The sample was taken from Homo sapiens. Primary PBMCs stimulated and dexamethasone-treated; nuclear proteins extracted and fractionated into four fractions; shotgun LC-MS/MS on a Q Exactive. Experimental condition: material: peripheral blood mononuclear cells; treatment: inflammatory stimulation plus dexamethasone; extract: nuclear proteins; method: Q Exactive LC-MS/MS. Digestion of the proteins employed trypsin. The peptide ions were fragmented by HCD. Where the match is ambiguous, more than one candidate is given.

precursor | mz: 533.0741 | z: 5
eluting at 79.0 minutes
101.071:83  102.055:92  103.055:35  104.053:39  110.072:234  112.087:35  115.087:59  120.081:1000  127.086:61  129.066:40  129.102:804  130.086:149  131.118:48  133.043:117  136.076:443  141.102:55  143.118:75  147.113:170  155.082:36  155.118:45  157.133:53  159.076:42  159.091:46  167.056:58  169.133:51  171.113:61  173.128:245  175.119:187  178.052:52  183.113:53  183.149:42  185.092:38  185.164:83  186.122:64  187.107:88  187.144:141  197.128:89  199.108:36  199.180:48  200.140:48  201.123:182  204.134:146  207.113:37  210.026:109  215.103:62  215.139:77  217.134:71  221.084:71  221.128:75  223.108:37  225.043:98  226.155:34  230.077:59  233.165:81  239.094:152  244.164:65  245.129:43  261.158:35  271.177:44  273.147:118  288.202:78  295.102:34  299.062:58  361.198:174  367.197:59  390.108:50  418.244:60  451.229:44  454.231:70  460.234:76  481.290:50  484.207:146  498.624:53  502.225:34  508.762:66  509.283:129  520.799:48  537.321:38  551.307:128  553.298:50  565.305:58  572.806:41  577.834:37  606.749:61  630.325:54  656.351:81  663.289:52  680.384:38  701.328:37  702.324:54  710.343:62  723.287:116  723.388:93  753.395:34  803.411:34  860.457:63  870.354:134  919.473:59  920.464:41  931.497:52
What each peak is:
m/z 147.113: y1 +K
m/z 204.134: y2 +G
m/z 367.197: y3 +Y
m/z 454.231: y4 +S
m/z 553.298: y5 +V
m/z 860.457: y8 +HGI
m/z 931.497: y9 +A
m/z 572.806: y11(2+) +NV
m/z 630.325: y12(2+) +N(deam)
m/z 710.343: y13(2+) +C(cam)
m/z 200.140: b2 +KA
m/z 271.177: b3 +A
m/z 418.244: b4 +F
m/z 919.473: b10
m/z 460.234: b10(2+)
m/z 508.762: b11(2+) +P
m/z 565.305: b12(2+) +L
m/z 129.102: y1-H2O
m/z 130.086: y1-NH3
m/z 186.122: y2-H2O
m/z 187.107: y2-NH3
m/z 701.328: y13-H2O(2+)
m/z 920.464: y18-NH3(2+)
m/z 183.113: b2-NH3
m/z 127.086: b3-H2O(2+)
m/z 451.229: b10-H2O(2+)
m/z 390.108: int C(cam)N(deam)N
m/z 110.072: H immonium
m/z 120.081: F immonium
m/z 133.043: C(cam) immonium
m/z 136.076: Y immonium
Proposed sequence: KAAFKGDSGGPLLC(cam)N(deam)NVAHGIVSYGK (prob. 80%) / KAAFKGDSGGPLLC(cam)NN(deam)VAHGIVSYGK (prob. 20%)
Protein match: Cathepsin G (CTSG, P08311)
Location: 194-219